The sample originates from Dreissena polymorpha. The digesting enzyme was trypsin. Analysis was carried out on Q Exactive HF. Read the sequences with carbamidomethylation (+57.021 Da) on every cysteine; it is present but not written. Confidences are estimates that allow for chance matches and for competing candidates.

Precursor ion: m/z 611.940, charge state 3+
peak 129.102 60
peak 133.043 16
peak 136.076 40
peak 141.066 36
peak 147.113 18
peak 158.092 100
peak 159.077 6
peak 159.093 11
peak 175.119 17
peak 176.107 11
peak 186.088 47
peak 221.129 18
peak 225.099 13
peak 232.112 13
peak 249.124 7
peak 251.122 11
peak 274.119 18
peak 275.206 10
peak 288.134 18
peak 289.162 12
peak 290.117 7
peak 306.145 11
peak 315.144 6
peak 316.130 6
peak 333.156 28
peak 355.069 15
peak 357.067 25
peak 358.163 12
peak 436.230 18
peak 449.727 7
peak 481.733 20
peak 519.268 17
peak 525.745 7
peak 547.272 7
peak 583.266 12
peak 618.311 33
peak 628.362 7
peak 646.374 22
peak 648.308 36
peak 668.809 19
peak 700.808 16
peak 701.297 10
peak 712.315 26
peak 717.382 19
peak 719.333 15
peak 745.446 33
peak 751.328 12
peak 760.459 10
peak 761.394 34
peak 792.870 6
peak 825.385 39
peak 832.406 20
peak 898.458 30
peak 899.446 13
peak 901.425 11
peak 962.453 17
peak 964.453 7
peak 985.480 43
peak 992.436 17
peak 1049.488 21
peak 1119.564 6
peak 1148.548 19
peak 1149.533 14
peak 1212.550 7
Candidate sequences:
#1 NAFTGMYSHLEM(ox)FGGR: 99%
Mods: oxidation on M12
Monoisotopic mass: 1832.7974 Da
Backbone bonds with an ion: 12 of 15
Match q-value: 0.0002
From protein: Choice-of-anchor I domain-containing protein (DPMN_115196, A0A9D4KM07)
Residues: 390-405
Protein's organism: Dreissena polymorpha
Observed mass: 1832.798 Da
Identified fragments:
| m/z | ion |
|---|---|
| 175.119 | y1 +R |
| 289.162 | y3 +GG |
| 436.230 | y4 +F |
| 583.266 | y5 +M(ox) |
| 712.315 | y6 +E |
| 825.385 | y7 +L |
| 962.453 | y8 +H |
| 481.733 | y8++ |
| 1049.488 | y9 +S |
| 1212.550 | y10 +Y |
| 700.808 | y12++ +GM |
| 751.328 | y13++ +T |
| 186.088 | b2 +NA |
| 333.156 | b3 +F |
| 519.268 | y5-CH4SO |
| 648.308 | y6-CH4SO |
| 761.394 | y7-CH4SO |
| 898.458 | y8-CH4SO |
| 449.727 | y8-CH4SO++ |
| 985.480 | y9-CH4SO |
| 1148.548 | y10-CH4SO |
| 668.809 | y12-CH4SO++ |
| 719.333 | y13-CH4SO++ |
| 315.144 | b3-H2O |
| 316.130 | b3-NH3 |
| 158.092 | a2 |
| 288.134 | FTG-H2O internal |
| 290.117 | TGM internal |
| 306.145 | FTG internal |
| 136.076 | imm Y |